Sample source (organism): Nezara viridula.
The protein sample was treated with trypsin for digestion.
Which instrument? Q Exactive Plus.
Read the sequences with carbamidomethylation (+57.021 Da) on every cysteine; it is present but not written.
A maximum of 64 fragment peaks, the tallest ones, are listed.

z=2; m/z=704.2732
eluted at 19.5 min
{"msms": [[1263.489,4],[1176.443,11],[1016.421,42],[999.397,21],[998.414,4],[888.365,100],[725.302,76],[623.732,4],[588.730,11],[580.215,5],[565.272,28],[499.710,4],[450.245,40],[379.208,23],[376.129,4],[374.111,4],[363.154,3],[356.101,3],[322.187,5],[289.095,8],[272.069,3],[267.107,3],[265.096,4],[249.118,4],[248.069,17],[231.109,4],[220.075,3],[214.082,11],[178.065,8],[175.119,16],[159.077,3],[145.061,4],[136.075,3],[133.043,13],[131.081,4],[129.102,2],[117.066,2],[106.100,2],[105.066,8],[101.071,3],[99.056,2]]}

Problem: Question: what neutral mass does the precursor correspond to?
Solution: 1406.532 Da [(m/z − 1.00728) × 2].

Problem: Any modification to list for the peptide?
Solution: No.

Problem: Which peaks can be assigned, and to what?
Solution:
* 175.119 = y1
* 322.187 = y2
* 379.208 = y3
* 450.245 = y4
* 565.272 = y5
* 725.302 = y6
* 363.154 = y6++
* 888.365 = y7
* 1016.421 = y8
* 1176.443 = y9
* 588.730 = y9++
* 1263.489 = y10
* 145.061 = b2
* 998.414 = y8-H2O
* 999.397 = y8-NH3
* 499.710 = y8-H2O++
* 580.215 = y9-NH3++
* 623.732 = y10-NH3++
* 214.082 = b3-H2O
* 374.111 = b4-H2O
* 117.066 = a2
* 220.075 = int SC-CO
* 248.069 = int SC
* 289.095 = int CQ
* 376.129 = int SCQ
* 101.071 = Imm-Q
* 133.043 = Imm-C(cam)
* 136.075 = Imm-Y

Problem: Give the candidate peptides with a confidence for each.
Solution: GSSCQYCDAGFR
Estimated confidence: very strong, 99%